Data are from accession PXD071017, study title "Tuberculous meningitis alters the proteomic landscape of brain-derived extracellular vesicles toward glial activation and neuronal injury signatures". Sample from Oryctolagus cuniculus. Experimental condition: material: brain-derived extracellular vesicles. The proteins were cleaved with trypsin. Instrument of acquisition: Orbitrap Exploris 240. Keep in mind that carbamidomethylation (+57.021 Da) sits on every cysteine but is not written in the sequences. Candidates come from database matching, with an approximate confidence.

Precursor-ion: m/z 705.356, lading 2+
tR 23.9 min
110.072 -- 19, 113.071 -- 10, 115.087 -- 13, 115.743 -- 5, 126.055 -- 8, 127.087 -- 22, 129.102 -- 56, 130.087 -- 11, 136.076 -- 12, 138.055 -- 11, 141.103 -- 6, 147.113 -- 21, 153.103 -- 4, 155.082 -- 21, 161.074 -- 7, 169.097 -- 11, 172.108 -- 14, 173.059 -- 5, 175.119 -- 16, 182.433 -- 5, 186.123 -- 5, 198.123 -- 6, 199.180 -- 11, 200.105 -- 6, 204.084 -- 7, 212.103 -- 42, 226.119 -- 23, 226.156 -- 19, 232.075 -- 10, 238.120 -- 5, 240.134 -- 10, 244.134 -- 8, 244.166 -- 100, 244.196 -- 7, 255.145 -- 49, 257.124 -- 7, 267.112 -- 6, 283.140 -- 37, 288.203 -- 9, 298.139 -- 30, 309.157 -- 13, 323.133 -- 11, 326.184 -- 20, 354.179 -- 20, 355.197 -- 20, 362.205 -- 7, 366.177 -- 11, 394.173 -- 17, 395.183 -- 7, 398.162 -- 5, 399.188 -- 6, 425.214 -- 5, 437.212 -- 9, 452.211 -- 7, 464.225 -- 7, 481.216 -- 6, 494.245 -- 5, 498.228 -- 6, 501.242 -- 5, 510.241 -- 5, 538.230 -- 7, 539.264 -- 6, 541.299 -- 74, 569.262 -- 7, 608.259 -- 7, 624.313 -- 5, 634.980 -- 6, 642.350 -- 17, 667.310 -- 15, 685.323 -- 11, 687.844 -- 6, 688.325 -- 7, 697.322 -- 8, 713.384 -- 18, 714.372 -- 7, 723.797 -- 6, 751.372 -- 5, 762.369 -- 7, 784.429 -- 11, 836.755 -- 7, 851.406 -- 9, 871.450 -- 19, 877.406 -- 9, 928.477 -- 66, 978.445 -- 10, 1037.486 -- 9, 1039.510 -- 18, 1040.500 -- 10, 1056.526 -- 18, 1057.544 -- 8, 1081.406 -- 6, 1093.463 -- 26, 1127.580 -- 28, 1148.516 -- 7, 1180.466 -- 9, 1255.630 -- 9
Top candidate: GPGAAQGSAATPAEPK
P(correct): 0.99
Mods: none | Backbone bonds with an ion: 13 of 15 | Order not shown by the fragments: G1-P2, P12-A13
Assignments:
mz,ion
244.166,y2+
541.299,y5+
928.477,y10+
129.102,y1-H2O+
255.145,a4+
212.103,b3+
283.140,b4+
298.139,int. PAE
1127.580,y12+
226.119,int. PGA
127.087,a2+
147.113,y1+
155.082,b2+
355.197,y3-H2O+
326.184,a5+
354.179,b5+
871.450,y9+
226.156,y2-H2O+
1039.510,y11-NH3+
713.384,y7+
1056.526,y11+
642.350,y6+
172.108,int. AQ-CO
130.087,y1-NH3+
784.429,y8+
169.097,int. PA
851.406,b11-H2O+
1255.630,y14+
1037.486,b13+
697.322,b9+
257.124,int. AQG
1148.516,b14-H2O+
464.225,b6-H2O+
399.188,int. TPAE
200.105,int. AQ
539.264,b7+
141.103,int. PA-CO
425.214,int. PGAAQ